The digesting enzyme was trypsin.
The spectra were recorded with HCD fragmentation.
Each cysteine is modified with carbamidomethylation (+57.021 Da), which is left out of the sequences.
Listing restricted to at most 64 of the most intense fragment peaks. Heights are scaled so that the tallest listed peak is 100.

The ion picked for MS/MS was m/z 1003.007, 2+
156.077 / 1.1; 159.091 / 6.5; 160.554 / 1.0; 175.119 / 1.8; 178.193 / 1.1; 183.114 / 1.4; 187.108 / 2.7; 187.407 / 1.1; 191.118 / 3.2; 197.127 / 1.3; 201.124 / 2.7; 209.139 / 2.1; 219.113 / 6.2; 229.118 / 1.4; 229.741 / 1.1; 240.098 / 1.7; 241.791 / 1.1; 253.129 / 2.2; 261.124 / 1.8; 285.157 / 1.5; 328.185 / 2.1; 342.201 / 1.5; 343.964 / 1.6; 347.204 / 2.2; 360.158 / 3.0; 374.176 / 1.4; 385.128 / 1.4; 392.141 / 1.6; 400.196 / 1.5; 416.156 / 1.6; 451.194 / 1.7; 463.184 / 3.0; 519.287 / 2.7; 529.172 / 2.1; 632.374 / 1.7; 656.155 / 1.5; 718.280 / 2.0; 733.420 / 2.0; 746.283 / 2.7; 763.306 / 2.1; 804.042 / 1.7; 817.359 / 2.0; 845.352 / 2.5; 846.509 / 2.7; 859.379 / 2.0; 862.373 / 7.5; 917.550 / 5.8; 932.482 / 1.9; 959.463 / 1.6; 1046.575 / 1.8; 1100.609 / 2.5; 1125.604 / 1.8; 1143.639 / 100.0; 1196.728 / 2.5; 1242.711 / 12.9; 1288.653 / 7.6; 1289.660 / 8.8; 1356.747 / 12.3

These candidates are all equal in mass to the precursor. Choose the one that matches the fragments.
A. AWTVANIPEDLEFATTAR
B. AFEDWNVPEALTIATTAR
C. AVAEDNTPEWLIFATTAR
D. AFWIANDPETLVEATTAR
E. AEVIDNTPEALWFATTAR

AFEDWNVPEALTIATTAR, option B. Series b and y, matched ions: 3 for A, 15 for B, 3 for C, 4 for D and 3 for E.

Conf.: 99%
Explained peaks:
159.09  imm(W)
175.12  y1
191.12  a2
197.13  VP internal
219.11  b2
347.20  y3
400.20  WNV internal
416.16  DWN internal
463.18  b4
519.29  y5
632.37  y6
733.42  y7
746.28  b6-NH3
763.31  b6
845.35  b7-NH3
846.51  y8
862.37  b7
917.55  y9
1046.58  y10
1143.64  y11
1242.71  y12
1356.75  y13